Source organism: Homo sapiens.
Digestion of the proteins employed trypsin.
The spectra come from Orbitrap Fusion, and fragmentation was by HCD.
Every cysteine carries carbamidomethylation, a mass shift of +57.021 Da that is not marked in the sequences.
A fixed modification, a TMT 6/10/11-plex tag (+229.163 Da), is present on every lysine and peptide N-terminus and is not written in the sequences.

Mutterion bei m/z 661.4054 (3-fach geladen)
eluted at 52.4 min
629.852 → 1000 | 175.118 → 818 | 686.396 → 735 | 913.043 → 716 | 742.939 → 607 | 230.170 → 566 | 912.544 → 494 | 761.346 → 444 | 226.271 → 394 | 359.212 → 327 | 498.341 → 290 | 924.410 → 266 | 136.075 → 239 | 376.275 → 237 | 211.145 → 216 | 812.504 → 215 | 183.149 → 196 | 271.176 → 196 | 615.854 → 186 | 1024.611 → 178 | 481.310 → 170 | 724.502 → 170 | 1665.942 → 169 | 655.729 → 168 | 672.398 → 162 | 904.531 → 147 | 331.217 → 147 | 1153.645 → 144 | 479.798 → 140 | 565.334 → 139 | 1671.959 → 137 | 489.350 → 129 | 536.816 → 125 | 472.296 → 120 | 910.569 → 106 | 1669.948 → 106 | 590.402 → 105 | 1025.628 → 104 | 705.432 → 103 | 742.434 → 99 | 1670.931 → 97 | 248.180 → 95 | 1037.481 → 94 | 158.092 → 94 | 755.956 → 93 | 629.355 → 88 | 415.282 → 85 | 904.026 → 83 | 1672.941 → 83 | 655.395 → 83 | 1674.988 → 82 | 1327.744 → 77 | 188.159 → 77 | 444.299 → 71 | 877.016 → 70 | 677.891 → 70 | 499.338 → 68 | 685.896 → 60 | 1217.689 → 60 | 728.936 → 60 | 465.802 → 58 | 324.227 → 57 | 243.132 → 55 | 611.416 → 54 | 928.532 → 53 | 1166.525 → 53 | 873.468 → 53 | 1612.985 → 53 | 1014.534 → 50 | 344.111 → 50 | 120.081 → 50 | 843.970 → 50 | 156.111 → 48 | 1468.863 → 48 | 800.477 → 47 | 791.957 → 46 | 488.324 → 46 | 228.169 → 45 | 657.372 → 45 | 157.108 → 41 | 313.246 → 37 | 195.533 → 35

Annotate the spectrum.
175.118 [y1], 498.341 [y4], 611.416 [y5], 724.502 [y6], 910.569 [y8], 1024.611 [y9], 1153.645 [y10], 755.956 [y11 2+], 812.504 [y12 2+], 359.212 [b1], 472.296 [b2], 415.282 [b3 2+], 479.798 [b4 2+], 536.816 [b5 2+], 565.334 [b6 2+], 629.852 [b7 2+], 686.396 [b8 2+], 742.939 [b9 2+], 157.108 [y1-H2O], 158.092 [y1-NH3], 271.176 [y2-NH3], 481.310 [y4-NH3], 677.891 [b8-NH3 2+], 331.217 [a1], 444.299 [a2], 655.395 [p-H2O 3+], 655.729 [p-NH3 3+], 183.149 [internal LP-CO], 211.145 [internal LP], 243.132 [internal EL], 324.227 [internal LLP], 230.170 [intact tag]

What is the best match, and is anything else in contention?
ELKENGELLPILR, confident, 99%

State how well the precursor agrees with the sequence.
Taking 661.4065 as the calculated m/z, the error equals -1.7 ppm.

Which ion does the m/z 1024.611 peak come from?
m/z 1024.611 is identified as y9, representing the last 9 residues (NGELLPILR), charge 1+.